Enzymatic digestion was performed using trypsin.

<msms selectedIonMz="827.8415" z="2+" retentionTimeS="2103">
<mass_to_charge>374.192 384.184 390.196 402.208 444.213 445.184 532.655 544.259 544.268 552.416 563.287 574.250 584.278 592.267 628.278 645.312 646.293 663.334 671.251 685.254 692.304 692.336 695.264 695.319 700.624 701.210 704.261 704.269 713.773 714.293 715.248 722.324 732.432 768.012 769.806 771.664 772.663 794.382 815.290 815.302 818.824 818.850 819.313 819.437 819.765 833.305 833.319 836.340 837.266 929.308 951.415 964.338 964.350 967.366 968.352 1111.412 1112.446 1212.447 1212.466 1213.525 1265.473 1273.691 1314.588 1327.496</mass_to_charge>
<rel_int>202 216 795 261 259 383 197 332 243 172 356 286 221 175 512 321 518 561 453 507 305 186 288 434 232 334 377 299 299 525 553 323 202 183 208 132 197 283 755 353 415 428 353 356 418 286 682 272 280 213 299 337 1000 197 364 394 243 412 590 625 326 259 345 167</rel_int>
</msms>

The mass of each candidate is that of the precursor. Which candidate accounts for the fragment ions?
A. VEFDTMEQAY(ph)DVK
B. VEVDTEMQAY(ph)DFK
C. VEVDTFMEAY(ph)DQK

Candidate C.

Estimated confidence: near certain, 99%
Identified fragments:
390.196,y3
544.259,b5
704.261,y5
713.773,y11^2
815.302,y6-H2O
818.824,parent-H2O^2
819.313,parent-NH3^2
833.305,y6
951.415,b8
964.350,y7
1111.412,y8
1212.466,y9
1265.473,b10
1327.496,y10